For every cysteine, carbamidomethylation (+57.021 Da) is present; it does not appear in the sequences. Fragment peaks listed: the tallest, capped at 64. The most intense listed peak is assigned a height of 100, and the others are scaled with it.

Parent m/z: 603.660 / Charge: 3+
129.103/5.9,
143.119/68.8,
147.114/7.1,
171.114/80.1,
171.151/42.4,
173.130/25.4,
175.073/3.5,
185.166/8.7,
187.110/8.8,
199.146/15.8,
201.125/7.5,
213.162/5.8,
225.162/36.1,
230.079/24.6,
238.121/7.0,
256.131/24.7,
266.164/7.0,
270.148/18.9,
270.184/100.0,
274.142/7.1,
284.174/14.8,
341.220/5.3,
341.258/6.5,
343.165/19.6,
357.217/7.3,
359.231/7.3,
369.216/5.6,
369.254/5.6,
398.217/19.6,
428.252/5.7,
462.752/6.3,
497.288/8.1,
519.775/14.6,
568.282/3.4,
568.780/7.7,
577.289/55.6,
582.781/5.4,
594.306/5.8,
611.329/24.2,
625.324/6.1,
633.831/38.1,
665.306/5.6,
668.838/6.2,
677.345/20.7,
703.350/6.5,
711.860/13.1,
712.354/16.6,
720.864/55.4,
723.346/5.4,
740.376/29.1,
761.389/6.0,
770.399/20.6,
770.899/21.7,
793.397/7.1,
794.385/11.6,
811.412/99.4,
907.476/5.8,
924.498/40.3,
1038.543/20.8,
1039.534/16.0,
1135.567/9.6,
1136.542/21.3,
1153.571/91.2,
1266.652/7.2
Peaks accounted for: 147.114 is y1 +K; 284.174 is y2 +H; 398.217 is y3 +N; 497.288 is y4 +V; 611.329 is y5 +N; 740.376 is y6 +E; 811.412 is y7 +A; 924.498 is y8 +I; 462.752 is y8++; 1038.543 is y9 +N; 519.775 is y9++; 1153.571 is y10 +N[Deamidated]; 577.289 is y10++; 1266.652 is y11 +I; 633.831 is y11++; 677.345 is y12++ +S; 720.864 is y13++ +S; 770.399 is y14++ +V; 171.114 is b2 +GL; 270.184 is b3 +V; 369.254 is b4 +V; 129.103 is y1-H2O; 266.164 is y2-H2O; 594.306 is y5-NH3; 723.346 is y6-NH3; 793.397 is y7-H2O; 794.385 is y7-NH3; 907.476 is y8-NH3; 1135.567 is y10-H2O; 1136.542 is y10-NH3; 568.282 is y10-H2O++; 568.780 is y10-NH3++; 625.324 is y11-NH3++; 668.838 is y12-NH3++; 711.860 is y13-H2O++; 712.354 is y13-NH3++; 761.389 is y14-H2O++; 143.119 is a2; 341.258 is a4; 171.151 is VV-CO internal; 173.130 is SI-CO internal; 175.073 is SS internal; 185.166 is LV-CO internal; 187.110 is VS internal; 199.146 is VV internal; 201.125 is SI internal; 213.162 is LV internal; 230.079 is N[Deamidated]N internal; 256.131 is VSS-H2O internal; 274.142 is VSS internal; 343.165 is IN[Deamidated]N internal; 770.899 is y14++ 13C
Peptide matches: {"GLVVSSIN[Deamidated]NIAENVNHK": "good", "GLVVSSINN[Deamidated]IAENVNHK": "speculative"}
The doubt is over which residue is modified.
Monoisotopic mass: 1807.9428 Da; Bond coverage: 15 of 16; Protein match: Cobalamin binding intrinsic factor (CBLIF, P27352); Measured neutral mass: 1807.958 Da; Residues whose order the peaks leave open: G1-L2

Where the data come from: The sample analysed here came from Homo sapiens. Fragmentation was done with HCD.